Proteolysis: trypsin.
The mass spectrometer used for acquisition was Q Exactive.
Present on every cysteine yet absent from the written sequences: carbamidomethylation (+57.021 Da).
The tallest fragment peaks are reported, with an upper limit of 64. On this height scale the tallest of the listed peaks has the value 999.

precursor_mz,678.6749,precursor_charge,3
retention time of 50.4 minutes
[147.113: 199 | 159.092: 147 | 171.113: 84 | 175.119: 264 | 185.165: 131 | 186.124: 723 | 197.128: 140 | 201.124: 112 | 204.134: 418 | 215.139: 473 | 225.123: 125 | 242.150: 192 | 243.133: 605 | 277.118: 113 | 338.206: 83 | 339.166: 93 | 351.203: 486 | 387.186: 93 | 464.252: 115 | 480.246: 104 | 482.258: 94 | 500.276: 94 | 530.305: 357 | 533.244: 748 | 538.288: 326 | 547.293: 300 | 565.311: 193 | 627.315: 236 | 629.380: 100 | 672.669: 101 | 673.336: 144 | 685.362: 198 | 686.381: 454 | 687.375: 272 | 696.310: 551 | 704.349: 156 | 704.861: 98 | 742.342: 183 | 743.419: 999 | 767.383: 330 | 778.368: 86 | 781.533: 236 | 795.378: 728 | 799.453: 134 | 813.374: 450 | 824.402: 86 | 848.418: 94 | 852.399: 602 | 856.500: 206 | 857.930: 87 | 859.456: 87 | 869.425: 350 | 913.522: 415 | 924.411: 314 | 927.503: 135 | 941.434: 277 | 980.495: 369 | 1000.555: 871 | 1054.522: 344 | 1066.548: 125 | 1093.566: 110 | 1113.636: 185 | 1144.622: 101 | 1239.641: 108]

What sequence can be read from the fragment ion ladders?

Taking the precursor at m/z 678.6749 with its charge of 3+, we get a neutral mass of 2033.003 Da.

y ions in order from the C-terminus, measured from water plus a proton (19.018):
y1 147.113: +128.095 = K
y2 204.134: +57.021 = G
y3 351.203: +147.069 = F
y4 480.246: +129.043 = E
y5 627.315: +147.069 = F
y6 742.342: +115.027 = D
y7 813.374: +71.032 = A
y8 941.434: +128.060 = Q
y9 1054.522: +113.088 = L/I
y11 1239.641: +185.119 = a gap consistent with G + K
Interval from the last y ion to the full peptide (MH+): 794.37 = a stretch of undetermined residues

b ions in order from the N-terminus, measured from a proton (1.007):
b 533.244: +532.237 = a stretch of undetermined residues
b 696.310: +163.066 = Y
b 795.378: +99.068 = V
b 852.399: +57.021 = G
b 980.495: +128.096 = K

The steps fix <gap 532.237>YVGKLQADFEFGK, where a mass stands for residues that they leave open. Each L may be isoleucine.

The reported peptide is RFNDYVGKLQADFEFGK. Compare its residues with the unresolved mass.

RFND weighs 532.239, for the gap of 532.237.
Peptide mass: 2033.001 Da (calculated).

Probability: 99%
Identified fragments:
533.244,b4
795.378,b6
186.124,y2-H2O
852.399,b7
696.310,b5
351.203,y3
813.374,y7
204.134,y2
980.495,b8
1054.522,y9
767.383,a6
538.288,b9-H2O++
924.411,y8-NH3
547.293,b9++
941.434,y8
627.315,y5
147.113,y1
242.150,int(LQ)
742.342,y6
704.349,b12++
277.118,int(FE)
1239.641,y11
480.246,y4
672.669,prec-H2O+++
824.402,a7